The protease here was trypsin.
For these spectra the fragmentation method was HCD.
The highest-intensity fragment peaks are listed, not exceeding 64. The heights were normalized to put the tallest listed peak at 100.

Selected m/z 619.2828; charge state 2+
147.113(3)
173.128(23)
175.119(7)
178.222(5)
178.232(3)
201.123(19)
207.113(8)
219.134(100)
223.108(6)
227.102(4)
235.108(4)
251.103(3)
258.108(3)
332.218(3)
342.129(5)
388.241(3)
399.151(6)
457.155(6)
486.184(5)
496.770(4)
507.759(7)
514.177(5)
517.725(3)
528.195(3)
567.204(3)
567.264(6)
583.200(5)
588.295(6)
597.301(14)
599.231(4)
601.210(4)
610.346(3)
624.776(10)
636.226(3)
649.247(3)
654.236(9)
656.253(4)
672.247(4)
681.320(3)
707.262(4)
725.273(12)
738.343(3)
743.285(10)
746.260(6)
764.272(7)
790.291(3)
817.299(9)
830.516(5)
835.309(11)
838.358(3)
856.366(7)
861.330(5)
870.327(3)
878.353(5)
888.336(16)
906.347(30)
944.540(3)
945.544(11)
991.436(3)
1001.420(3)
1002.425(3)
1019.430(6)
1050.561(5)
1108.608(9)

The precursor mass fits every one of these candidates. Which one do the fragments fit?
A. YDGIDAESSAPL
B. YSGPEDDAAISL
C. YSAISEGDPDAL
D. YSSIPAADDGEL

B

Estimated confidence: firm, 99%
Assigned peaks: y2 219.134 | y3 332.218 | b2 251.103 | b6 649.247 | b7 764.272 | b8 835.309 | b9 906.347 | b10 1019.430 | y2-H2O 201.123 | b7-H2O 746.260 | b8-H2O 817.299 | b9-H2O 888.336 | b10-H2O 1001.420 | a2 223.108 | a9 878.353 | a10 991.436 | int PE 227.102 | int DAA 258.108 | int PED 342.129 | int GPED 399.151 | int PEDD 457.155 | int PEDDA 528.195 | int PEDDAA 599.231 | b10-H2O iso1 1002.425